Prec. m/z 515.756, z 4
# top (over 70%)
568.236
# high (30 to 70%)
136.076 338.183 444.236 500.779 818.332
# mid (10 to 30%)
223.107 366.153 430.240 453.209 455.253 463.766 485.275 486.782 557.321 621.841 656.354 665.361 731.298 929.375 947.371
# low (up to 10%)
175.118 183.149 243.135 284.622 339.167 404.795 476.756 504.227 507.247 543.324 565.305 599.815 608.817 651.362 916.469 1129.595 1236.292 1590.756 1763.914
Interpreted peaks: y(1) (175.118), y(2) (338.183), y(3) (453.209), y(4) (568.236), y(4)^2 (284.622), y(5) (731.298), y(5)^2 (366.153), y(6) (818.332), y(7) (947.371), b(6)^2 (339.167), b(8)^2 (444.236), b(9)^2 (500.779), b(10)^2 (557.321), b(11)^2 (621.841), b(12)^2 (665.361), b(12)-18^2 (656.354), internal-IE (243.135), immonium Y (136.076)
Proposed peptide: KGTM(+15.99)KDPIIIESYDDYR (firm, 99%)
Chemical formula: C90H142N22O31S
Matched intensity: 72%
Cleavages seen: 10 of 16
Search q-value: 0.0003
Source protein: Cytochrome c oxidase subunit 4, mitochondrial (COX4, P04037)
Location: 91-107
Taxon: Saccharomyces cerevisiae

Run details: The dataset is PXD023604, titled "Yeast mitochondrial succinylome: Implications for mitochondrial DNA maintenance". The biological material was derived from Saccharomyces cerevisiae. The study maps lysine succinylation of proteins in purified mitochondria of Saccharomyces cerevisiae. Mitoplasts from wild type and an LSC1 deletion strain (succinyl-CoA ligase subunit) were analysed in biological triplicates, with anti-succinyllysine enrichment and a protein background aliquot. Sample conditions: material: mitochondria (mitoplasts); genotype: wild type; extract: anti-succinyllysine enrichment. The digesting enzyme was trypsin. MS instrument: LTQ Orbitrap Elite | fragmentation: HCD.